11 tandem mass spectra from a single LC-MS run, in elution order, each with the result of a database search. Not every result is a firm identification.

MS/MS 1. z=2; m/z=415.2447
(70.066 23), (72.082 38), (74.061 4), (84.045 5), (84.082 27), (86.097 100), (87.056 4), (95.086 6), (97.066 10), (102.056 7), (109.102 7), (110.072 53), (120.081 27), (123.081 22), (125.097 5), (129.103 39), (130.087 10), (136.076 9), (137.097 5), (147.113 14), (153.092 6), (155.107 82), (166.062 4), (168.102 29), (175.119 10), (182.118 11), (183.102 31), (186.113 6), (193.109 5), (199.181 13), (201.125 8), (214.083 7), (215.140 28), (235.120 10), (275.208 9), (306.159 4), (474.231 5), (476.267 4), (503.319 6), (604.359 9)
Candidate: [Formyl]-NAILDKK
Match confidence: favoured, 70%
Alternative assignments: none
Peak identities: 84.082 (immonium K-NH3) | 86.097 (immonium L/I) | 87.056 (immonium N) | 129.103 (y(1)-H2O) | 130.087 (y(1)-NH3) | 147.113 (y(1)) | 214.083 (b(2)) | 275.208 (y(2)) | 503.319 (y(4))

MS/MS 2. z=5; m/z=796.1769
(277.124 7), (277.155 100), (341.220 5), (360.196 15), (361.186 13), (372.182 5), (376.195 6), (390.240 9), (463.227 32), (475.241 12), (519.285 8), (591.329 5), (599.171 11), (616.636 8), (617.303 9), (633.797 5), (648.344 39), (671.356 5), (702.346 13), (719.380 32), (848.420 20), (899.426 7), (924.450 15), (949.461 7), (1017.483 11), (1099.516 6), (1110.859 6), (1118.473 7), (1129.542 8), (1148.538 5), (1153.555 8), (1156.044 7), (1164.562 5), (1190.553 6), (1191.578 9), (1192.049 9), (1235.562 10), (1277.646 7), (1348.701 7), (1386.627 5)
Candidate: unassigned

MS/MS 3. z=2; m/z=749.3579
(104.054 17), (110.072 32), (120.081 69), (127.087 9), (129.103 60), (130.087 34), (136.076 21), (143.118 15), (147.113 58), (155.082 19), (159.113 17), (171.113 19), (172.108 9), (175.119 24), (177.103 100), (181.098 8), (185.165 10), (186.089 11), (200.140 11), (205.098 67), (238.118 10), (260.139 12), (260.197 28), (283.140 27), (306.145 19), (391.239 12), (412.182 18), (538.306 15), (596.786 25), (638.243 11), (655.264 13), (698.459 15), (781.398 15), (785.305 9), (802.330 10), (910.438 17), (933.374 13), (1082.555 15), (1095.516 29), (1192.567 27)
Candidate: GFTPGQENEFMIK
Match confidence: secure, 99%
Alternative assignments: none
Precursor mass error: +2.9 ppm
Matched intensity: 71%
Cleavage: one end was not made by the enzyme
Peak identities: 104.054 (immonium M) | 120.081 (immonium F) | 127.087 (internal-PG-CO) | 129.103 (y(1)-H2O) | 130.087 (y(1)-NH3) | 147.113 (y(1)) | 155.082 (internal-PG) | 177.103 (a(2)) | 186.089 (internal-GQ) | 205.098 (b(2)) | 260.197 (y(2)) | 283.140 (internal-PGQ) | 306.145 (b(3)) | 391.239 (y(3)) | 412.182 (internal-PGQE) | 538.306 (y(4)) | 596.786 (y(10)++) | 781.398 (y(6)) | 910.438 (y(7)) | 1095.516 (y(9)) | 1192.567 (y(10))

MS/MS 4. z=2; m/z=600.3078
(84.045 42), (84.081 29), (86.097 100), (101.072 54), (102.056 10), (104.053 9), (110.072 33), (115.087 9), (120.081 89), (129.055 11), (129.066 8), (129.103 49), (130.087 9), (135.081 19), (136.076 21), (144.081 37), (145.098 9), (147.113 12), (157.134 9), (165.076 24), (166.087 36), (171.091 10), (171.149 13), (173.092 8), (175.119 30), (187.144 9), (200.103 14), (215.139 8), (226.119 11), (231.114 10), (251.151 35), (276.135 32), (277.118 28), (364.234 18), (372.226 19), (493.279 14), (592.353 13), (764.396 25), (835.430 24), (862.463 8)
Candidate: LHLEVGDAAQF
Match confidence: secure, 99%
Alternative assignments: none
Precursor mass error: +2.3 ppm
Matched intensity: 60%
From protein: Putative Acriflavine resistance protein A (NITMOv2_2411, A0A0K2GCZ0)
Cleavage: one end was not made by the enzyme
Peak identities: 84.045 (immonium E-H2O) | 86.097 (immonium L/I) | 101.072 (immonium Q) | 102.056 (immonium E) | 110.072 (immonium H) | 120.081 (immonium F) | 166.087 (y(1)) | 200.103 (internal-AQ) | 251.151 (b(2)) | 276.135 (y(2)-H2O) | 277.118 (y(2)-NH3) | 364.234 (b(3)) | 493.279 (b(4)) | 592.353 (b(5)) | 764.396 (b(7)) | 835.430 (b(8))

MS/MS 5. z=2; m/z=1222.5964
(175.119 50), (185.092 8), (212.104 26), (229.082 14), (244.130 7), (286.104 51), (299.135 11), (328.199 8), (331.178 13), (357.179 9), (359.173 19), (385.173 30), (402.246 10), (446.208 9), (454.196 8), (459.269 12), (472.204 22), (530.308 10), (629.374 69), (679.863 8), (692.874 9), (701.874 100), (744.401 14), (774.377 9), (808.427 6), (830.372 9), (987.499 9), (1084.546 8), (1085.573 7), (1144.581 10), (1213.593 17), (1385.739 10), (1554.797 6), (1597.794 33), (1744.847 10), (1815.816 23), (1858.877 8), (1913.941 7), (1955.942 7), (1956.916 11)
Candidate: [Formyl]-EAGVSPNFPDTSLSNRDVAGGGLR
Match confidence: probable, 90%
Alternative assignments: none
Precursor mass error: +2.2 ppm
Matched intensity: 82%
From protein: Peptidoglycan-associated protein (pal, A0A0K2GHI3)
Peak identities: 175.119 (y(1)) | 185.092 (internal-SP) | 212.104 (internal-PN) | 229.082 (b(2)) | 244.130 (internal-GVS) | 286.104 (b(3)) | 299.135 (internal-SPN) | 328.199 (y(3)-NH3) | 357.179 (a(4)) | 359.173 (internal-PNF) | 385.173 (b(4)) | 402.246 (y(4)) | 454.196 (b(5)-H2O) | 459.269 (y(5)) | 472.204 (b(5)) | 530.308 (y(6)) | 629.374 (y(7)) | 692.874 (y(14)-H2O++) | 701.874 (y(14)++) | 744.401 (y(8)) | 830.372 (b(8)) | 1084.546 (y(11)-NH3) | 1213.593 (precursor-H2O++) | 1597.794 (y(16)-NH3) | 1815.816 (b(17))

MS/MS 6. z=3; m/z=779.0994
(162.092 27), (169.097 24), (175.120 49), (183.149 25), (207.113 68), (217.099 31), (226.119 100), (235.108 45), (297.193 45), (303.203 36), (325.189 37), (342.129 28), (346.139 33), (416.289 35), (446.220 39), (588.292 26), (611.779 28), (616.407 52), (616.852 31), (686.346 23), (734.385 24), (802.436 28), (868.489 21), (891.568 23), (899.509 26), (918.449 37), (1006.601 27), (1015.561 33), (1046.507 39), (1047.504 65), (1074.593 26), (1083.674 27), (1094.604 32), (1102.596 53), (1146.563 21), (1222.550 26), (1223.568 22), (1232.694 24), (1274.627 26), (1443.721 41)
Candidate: FSELTRPIASPEDFKTVIGVK with an M+1 precursor
Match confidence: secure, 99%
Alternative assignments: none
Matched intensity: 46%
From protein: Putative NHL repeat protein (NITMOv2_1342, A0A0K2G9Z7)
Peak identities: 207.113 (a(2)) | 217.099 (b(2)-H2O) | 235.108 (b(2)) | 303.203 (y(3)) | 342.129 (internal-PED) | 346.139 (b(3)-H2O) | 416.289 (y(4)) | 616.407 (y(6)) | 616.852 (y(11)++) | 734.385 (b(6)) | 891.568 (y(8)) | 1006.601 (y(9)) | 1015.561 (b(9)) | 1074.593 (a(10)) | 1094.604 (b(20)++) | 1102.596 (b(10)) | 1232.694 (y(11)) | 1443.721 (b(13))

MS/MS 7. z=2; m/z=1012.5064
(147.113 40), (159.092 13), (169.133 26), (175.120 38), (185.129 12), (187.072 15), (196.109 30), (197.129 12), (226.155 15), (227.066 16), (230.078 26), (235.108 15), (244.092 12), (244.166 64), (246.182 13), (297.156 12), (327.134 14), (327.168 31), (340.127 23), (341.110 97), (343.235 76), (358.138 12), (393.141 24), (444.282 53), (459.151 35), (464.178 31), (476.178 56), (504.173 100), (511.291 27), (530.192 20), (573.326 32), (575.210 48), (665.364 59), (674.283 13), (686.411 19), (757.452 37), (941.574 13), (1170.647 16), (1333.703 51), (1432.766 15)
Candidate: QN[Deamidated]NYAVYNDAIAIETPVK
Match confidence: secure, 98%
Alternative assignments: none
Precursor mass error: +4.2 ppm
Matched intensity: 67%
From protein: Putative Nitrite oxidoreductase, cytochrome c containing membrane subunit (NITMOv2_3640, A0A0K2GHE3)
Peak identities: 147.113 (y(1)) | 169.133 (internal-PV-CO) | 185.129 (internal-AI) | 187.072 (internal-DA) | 197.129 (internal-PV) | 227.066 (b(2)-NH3) | 230.078 (internal-N[Deamidated]N) | 235.108 (internal-YA) | 244.092 (b(2)) | 246.182 (y(2)) | 340.127 (b(3)-H2O) | 341.110 (b(3)-NH3) | 343.235 (y(3)) | 358.138 (b(3)) | 393.141 (internal-N[Deamidated]NY) | 444.282 (y(4)) | 464.178 (internal-N[Deamidated]NYA) | 504.173 (b(4)-NH3) | 573.326 (y(5)) | 575.210 (b(5)-NH3) | 674.283 (b(6)-NH3) | 686.411 (y(6)) | 757.452 (y(7)) | 941.574 (y(9)) | 1170.647 (y(11)) | 1333.703 (y(12)) | 1432.766 (y(13))

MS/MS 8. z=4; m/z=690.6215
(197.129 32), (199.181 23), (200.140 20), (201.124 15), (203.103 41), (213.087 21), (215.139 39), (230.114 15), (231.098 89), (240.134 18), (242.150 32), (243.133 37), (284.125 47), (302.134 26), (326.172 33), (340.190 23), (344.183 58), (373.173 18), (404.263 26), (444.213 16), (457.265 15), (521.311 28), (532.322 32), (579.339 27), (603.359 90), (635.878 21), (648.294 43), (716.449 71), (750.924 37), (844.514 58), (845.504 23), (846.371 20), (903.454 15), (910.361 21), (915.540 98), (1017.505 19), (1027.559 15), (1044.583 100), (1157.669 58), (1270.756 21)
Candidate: ATEAAKSETQQLTELLEAQLAQTKR with an M+1 precursor
Match confidence: probable, 95%
Alternative assignments: none
Matched intensity: 83%
From protein: Lipoprotein (NITMOv2_3711, A0A0K2GGL1)
Peak identities: 197.129 (internal-LT-H2O) | 200.140 (internal-AK) | 203.103 (internal-TE-CO) | 213.087 (internal-TE-H2O) | 215.139 (internal-LT) | 230.114 (internal-TQ) | 231.098 (internal-TE) | 242.150 (internal-QL) | 243.133 (internal-EL) | 284.125 (b(3)-H2O) | 302.134 (b(3)) | 326.172 (internal-LTE-H2O) | 344.183 (internal-LTE) | 373.173 (b(4)) | 404.263 (y(3)) | 444.213 (b(5)) | 457.265 (internal-LTEL) | 532.322 (y(4)) | 579.339 (y(10)++) | 603.359 (y(5)) | 635.878 (y(11)++) | 716.449 (y(6)) | 750.924 (y(13)++) | 844.514 (y(7)) | 915.540 (y(8)) | 1027.559 (y(9)-NH3) | 1044.583 (y(9)) | 1157.669 (y(10)) | 1270.756 (y(11))

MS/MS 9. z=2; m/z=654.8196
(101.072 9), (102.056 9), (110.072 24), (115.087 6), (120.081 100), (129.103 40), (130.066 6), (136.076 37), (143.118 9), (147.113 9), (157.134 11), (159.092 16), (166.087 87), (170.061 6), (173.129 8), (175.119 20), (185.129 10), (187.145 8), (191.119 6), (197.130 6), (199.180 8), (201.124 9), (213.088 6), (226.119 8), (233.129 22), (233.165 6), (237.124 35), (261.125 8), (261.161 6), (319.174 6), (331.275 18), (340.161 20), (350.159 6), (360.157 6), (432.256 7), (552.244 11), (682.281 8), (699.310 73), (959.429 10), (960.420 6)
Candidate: FPDPGANPYLAF
Match confidence: probable, 85%
Alternative assignments: none
Precursor mass error: +4.6 ppm
Matched intensity: 64%
From protein: Glutamine synthetase (glnA, A0A0K2G9R8)
Cleavage: one end was not made by the enzyme
Peak identities: 120.081 (immonium F) | 136.076 (immonium Y) | 157.134 (internal-LA-CO) | 166.087 (y(1)) | 185.129 (internal-LA) | 213.088 (internal-PD) | 226.119 (internal-PGA) | 233.129 (internal-PY-CO) | 237.124 (y(2)) | 261.125 (internal-PY) | 340.161 (internal-PGAN) | 360.157 (b(3)) | 552.244 (internal-PDPGAN) | 682.281 (b(7)-NH3) | 699.310 (b(7)) | 959.429 (b(9))

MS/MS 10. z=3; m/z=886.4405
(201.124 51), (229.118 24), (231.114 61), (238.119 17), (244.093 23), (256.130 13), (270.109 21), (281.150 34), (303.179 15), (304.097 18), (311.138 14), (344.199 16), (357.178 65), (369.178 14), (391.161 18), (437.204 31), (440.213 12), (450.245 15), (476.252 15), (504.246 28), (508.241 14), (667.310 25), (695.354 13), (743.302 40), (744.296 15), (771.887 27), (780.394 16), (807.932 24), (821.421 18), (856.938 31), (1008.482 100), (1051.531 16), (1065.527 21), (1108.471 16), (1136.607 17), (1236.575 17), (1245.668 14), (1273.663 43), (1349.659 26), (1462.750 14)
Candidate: LDQFYLKLDHPGDVAMGDLFTVY
Match confidence: secure, 99%
Alternative assignments: none
Precursor mass error: +4.3 ppm
Matched intensity: 62%
From protein: OmpA-like domain-containing protein (NITMOv2_0169, A0A0K2G6X2)
Cleavage: one end was not made by the enzyme
Peak identities: 201.124 (a(2)) | 229.118 (b(2)) | 244.093 (internal-DQ) | 270.109 (internal-PGD) | 281.150 (y(2)) | 304.097 (internal-MGD) | 311.138 (internal-FY) | 357.178 (b(3)) | 369.178 (internal-PGDV) | 391.161 (internal-DQF) | 440.213 (internal-PGDVA) | 476.252 (a(4)) | 504.246 (b(4)) | 667.310 (b(5)) | 771.887 (b(13)++) | 780.394 (b(6)) | 821.421 (b(14)++) | 856.938 (b(15)++) | 1008.482 (b(18)++) | 1136.607 (b(9)) | 1245.668 (a(10)) | 1273.663 (b(10))

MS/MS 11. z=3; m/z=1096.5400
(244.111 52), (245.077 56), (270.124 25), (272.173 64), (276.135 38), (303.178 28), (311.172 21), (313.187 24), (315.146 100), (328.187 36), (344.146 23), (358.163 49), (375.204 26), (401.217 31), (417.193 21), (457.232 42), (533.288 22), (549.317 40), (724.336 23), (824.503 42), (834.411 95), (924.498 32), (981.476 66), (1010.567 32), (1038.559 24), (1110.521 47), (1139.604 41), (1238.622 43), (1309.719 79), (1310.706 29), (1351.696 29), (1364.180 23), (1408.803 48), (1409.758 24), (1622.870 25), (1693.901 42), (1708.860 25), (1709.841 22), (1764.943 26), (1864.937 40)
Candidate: WGAFVAADELAQYGVDELLKEFPFGTEGAR with an M+1 precursor
Match confidence: uncertain, 45%
Alternative assignments: WGAFVAADELAQ[Deamidated]YGVDELLKEFPFGTEGAR (outside chance, 35%)
Peak identities (best match): 244.111 (b(2)) | 276.135 (internal-GAF) | 303.178 (y(3)) | 313.187 (internal-LAQ) | 315.146 (b(3)) | 344.146 (internal-VDE) | 358.163 (internal-DEL) | 375.204 (internal-GAFV) | 457.232 (internal-VDEL) | 834.411 (y(8)) | 981.476 (y(9)) | 1110.521 (y(10)) | 1238.622 (y(11)) | 1351.696 (y(12)) | 1708.860 (y(15)) | 1864.937 (y(17))

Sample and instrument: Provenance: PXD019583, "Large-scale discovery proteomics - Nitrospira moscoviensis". Organism of origin: Nitrospira moscoviensis. Conditions of this sample: strain: M-1; genome: NZ_CP011801.1; material: cells; medium: NOB mineral salts medium with nitrite; setting: membrane bioreactor, steady state; extract: membrane protein fraction (DDM solubilised). The protein sample was treated with trypsin for digestion. Mass spectrometer used: Q Exactive.